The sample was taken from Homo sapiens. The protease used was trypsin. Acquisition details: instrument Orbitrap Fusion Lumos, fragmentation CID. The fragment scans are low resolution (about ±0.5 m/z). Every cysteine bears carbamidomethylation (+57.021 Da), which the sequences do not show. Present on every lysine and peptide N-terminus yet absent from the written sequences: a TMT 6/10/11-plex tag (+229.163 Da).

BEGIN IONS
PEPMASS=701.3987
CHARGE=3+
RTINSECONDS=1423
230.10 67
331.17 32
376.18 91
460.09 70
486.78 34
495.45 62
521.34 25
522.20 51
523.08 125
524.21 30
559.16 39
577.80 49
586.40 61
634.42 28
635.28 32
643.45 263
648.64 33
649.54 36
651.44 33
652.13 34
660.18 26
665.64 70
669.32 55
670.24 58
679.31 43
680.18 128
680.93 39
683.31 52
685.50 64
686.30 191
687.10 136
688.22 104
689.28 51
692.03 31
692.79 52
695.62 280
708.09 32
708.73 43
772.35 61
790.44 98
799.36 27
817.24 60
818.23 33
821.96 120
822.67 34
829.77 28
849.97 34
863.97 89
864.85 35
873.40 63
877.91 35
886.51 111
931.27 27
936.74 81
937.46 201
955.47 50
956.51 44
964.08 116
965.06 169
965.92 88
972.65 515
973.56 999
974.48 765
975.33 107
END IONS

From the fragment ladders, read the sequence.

Neutral mass 2101.174 Da (precursor m/z 701.3987, 3+).

Here is the y series, read from the C-terminus and starting from water plus a proton (19.018):
y1 376.18: +357.16 = K(+229.16)
y2 523.08: +146.90 = F
y3 686.30: +163.22 = Y
Step from the final y ion to the whole peptide (MH+): 1415.88 = an unresolved gap

b ladder (N-terminus first), start = proton (1.007):
b1 331.17: +330.16 = T with the terminal +229.16
b2 460.09: +128.92 = E
b3 559.16: +99.07 = V
b5 817.24: +258.08 = perhaps E + E
b6 931.27: +114.03 = N

From b 931.27, y 686.30 and the neutral mass: 485.62 = a mass that would fit K(+229.16) + Q

Together the steps give TEV(258.08 Da)N(485.62 Da)YFK, with each open stretch written as its mass.

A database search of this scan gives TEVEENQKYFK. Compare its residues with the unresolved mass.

Gap 258.08 -> EE (258.085)
Gap 485.62 -> QK(tmt) (485.316)
The whole peptide comes to 2101.166 Da, against 2101.174 measured.

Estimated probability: 99%
Explained peaks: 331.17 is b1, 376.18 is y1, 460.09 is b2, 523.08 is y2, 524.21 is y2 13C, 559.16 is b3, 586.40 is y5²⁺, 643.45 is y6²⁺, 670.24 is b4-H2O, 686.30 is y3, 695.62 is p-H2O³⁺, 708.73 is b8²⁺, 772.35 is y8²⁺, 790.44 is b9²⁺, 817.24 is b5, 818.23 is b5 13C, 821.96 is y9²⁺, 863.97 is b10²⁺, 886.51 is y10²⁺, 931.27 is b6